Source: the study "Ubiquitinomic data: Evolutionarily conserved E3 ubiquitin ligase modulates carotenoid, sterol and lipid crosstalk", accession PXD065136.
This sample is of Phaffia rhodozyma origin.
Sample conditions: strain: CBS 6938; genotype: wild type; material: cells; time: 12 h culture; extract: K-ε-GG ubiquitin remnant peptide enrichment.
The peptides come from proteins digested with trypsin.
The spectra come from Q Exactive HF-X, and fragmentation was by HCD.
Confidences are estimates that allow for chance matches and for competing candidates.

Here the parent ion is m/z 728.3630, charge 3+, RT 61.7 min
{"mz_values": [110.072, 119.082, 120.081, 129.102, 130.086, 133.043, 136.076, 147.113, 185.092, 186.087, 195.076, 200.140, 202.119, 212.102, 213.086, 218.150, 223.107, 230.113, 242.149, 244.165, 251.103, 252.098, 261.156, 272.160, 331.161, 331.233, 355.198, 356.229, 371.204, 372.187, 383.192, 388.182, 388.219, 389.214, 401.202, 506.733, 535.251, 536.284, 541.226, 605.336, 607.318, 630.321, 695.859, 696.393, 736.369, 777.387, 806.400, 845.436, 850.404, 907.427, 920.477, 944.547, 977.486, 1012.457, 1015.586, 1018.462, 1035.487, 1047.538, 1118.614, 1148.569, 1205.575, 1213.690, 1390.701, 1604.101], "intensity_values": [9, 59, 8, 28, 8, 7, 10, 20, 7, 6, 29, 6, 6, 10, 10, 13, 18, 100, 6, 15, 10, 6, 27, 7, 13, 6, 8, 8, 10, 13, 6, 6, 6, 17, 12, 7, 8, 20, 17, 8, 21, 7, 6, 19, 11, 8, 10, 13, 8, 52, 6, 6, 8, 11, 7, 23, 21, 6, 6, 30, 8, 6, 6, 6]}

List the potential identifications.
TQTGIEYK[GG]LQGNEAFQNK (99%)

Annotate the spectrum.
b2 at 230.113, y8 at 907.427, y10 at 1148.569, y1-H2O at 129.102, y2 at 261.156, y9-NH3 at 1018.462, y9 at 1035.487, y5 at 607.318, y4 at 536.284, y1 at 147.113, y3 at 389.214, y3-NH3 at 372.187, b3 at 331.161, TGIE internal at 401.202, y6 at 736.369, b2-H2O at 212.102, imm(Y) at 136.076, y3-H2O at 371.204, b2-NH3 at 213.086, y16^2 at 977.486, K[GG]L internal at 356.229, y7 at 850.404, y1-NH3 at 130.086, EYK[GG] internal at 535.251, imm(F) at 120.081, y12^2 at 777.387, TGI internal at 272.160, a2 at 202.119, y11^2 at 695.859, y11 at 1390.701, QG internal at 186.087, LQ internal at 242.149, b4 at 388.182

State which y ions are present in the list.
y1, y2, y3, y4, y5, y6, y7, y8, y9, y10, y11, y12 and y16.

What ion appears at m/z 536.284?
The annotation at m/z 536.284 is y4, which stands for the last 4 residues (FQNK), charge 1+.

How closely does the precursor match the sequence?
Since the calculated m/z is 728.3624, the error works out to +0.8 ppm.

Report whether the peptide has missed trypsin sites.
Missed sites: 0.